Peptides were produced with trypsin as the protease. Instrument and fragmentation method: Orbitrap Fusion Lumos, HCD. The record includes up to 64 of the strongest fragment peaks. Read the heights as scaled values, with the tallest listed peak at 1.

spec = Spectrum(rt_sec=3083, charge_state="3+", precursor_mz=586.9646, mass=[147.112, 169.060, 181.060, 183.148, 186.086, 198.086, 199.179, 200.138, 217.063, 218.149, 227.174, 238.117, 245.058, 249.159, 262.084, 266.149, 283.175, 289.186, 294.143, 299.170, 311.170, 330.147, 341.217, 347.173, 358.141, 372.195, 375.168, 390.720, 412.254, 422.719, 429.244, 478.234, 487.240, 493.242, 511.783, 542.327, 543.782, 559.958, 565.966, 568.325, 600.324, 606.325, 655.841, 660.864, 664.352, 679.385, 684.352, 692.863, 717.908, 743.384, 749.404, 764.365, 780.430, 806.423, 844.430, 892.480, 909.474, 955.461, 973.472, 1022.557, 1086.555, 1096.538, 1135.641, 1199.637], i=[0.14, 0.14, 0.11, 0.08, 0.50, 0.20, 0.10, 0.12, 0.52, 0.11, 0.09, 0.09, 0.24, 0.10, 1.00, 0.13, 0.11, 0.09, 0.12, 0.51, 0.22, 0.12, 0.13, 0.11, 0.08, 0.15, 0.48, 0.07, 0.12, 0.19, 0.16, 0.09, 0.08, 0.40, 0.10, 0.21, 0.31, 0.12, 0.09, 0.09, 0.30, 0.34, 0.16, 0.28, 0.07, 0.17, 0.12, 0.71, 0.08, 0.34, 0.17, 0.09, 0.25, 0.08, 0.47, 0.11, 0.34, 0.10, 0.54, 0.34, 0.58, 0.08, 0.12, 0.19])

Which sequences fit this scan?
M(ox)NIGQILETHLGM(ox)AAK - 99%

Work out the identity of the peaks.
147.112  y1
186.086  internal GQ
198.086  b2-64
199.179  internal IL-28
200.138  y2-18
218.149  y2
227.174  internal IL
245.058  b2-17
262.084  b2
289.186  y3
299.170  internal IGQ
311.170  b3-64
347.173  a3
358.141  b3-17
372.195  y7(2+)
375.168  b3
390.720  y8-64(2+)
412.254  internal IGQI
422.719  y8(2+)
429.244  y5-64
478.234  y9-18(2+)
487.240  y9(2+)
493.242  y5
511.783  y10-64(2+)
542.327  y6-64
543.782  y10(2+)
568.325  y11-64(2+)
600.324  y11(2+)
606.325  y6
655.841  y12-17(2+)
660.864  y13-64(2+)
664.352  y12(2+)
679.385  y7-64
684.352  y13-17(2+)
692.863  y13(2+)
743.384  y7
749.404  y14(2+)
780.430  y8-64
806.423  y15(2+)
844.430  y8
909.474  y9-64
955.461  y9-18
973.472  y9
1022.557  y10-64
1086.555  y10
1135.641  y11-64
1199.637  y11

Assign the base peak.
m/z 262.084: b2, the first 2 residues (MN), charge 1+.

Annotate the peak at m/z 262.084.
Peak at m/z 262.084, assigned b2: the first 2 residues (MN), charge 1+.

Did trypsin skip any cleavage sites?
Missed sites: 0.